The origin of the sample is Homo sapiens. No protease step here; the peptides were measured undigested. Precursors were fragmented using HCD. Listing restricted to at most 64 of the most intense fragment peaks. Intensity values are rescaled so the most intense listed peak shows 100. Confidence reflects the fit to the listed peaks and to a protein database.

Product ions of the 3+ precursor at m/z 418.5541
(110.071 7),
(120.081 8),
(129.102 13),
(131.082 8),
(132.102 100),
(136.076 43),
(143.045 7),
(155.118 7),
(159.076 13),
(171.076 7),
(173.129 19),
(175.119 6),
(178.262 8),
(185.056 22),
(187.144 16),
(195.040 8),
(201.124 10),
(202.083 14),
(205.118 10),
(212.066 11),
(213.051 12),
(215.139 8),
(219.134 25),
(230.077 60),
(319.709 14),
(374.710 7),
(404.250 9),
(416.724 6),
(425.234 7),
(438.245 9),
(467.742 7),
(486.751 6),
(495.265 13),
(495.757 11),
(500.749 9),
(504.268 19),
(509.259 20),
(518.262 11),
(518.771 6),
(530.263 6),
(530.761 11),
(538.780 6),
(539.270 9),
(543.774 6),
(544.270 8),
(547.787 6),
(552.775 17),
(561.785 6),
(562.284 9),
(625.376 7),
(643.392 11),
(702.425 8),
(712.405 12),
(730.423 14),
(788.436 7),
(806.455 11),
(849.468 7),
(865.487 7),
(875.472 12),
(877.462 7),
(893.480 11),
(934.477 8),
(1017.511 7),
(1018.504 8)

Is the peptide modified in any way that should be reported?
Nope.

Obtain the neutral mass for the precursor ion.
Take the m/z, subtract 1.00728, multiply what remains by 3, and you get 1252.640 Da.

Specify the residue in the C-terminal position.
Leucine or isoleucine (L/I)

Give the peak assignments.
| m/z | ion |
|---|---|
| 132.102 | y1 |
| 219.134 | y2 |
| 230.077 | b2 |
| 877.462 | b7 |
| 934.477 | b8 |
| 467.742 | b8++ |
| 518.262 | b9++ |
| 561.785 | b10++ |
| 201.124 | y2-H2O |
| 212.066 | b2-H2O |
| 213.051 | b2-NH3 |
| 1017.511 | b9-H2O |
| 1018.504 | b9-NH3 |
| 509.259 | b9-H2O++ |
| 552.775 | b10-H2O++ |
| 202.083 | a2 |
| 131.082 | internal TG-CO |
| 159.076 | internal TG |
| 136.076 | Imm-Y |
| 562.284 | b10++ M+1 |

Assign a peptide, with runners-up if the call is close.
DNYKRVTGTSL (confident)

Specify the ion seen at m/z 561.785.
m/z 561.785, ion b10++, the first 10 residues (DNYKRVTGTS), charge 2+.